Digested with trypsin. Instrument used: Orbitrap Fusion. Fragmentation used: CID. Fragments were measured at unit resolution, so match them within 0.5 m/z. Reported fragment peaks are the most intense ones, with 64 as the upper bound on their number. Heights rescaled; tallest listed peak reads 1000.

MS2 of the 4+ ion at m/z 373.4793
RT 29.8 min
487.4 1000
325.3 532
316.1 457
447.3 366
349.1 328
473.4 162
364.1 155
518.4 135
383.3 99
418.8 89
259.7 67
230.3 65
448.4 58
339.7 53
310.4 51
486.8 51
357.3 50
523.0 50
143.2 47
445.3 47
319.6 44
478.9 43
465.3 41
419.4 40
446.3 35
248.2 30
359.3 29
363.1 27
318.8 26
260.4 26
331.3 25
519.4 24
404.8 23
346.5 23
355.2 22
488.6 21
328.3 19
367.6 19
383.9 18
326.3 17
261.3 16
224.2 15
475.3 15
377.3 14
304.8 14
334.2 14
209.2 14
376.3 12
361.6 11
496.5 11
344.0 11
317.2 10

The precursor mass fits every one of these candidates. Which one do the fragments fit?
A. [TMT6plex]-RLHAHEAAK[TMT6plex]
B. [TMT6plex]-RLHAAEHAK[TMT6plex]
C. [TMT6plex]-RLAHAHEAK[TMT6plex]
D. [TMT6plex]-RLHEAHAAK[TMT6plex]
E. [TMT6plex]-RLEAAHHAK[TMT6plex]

D
b and y ion matches: 12 for A, 10 for B, 9 for C, 16 for D and 8 for E.

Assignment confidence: 99%
Fragment assignments:
- 447.3: y2
- 518.4: y3
- 364.1: y5^2
- 383.3: b4^2
- 418.8: b5^2
- 487.4: b6^2
- 325.3: b6^3
- 349.1: b7^3
- 448.4: y2 isotope
- 519.4: y3 isotope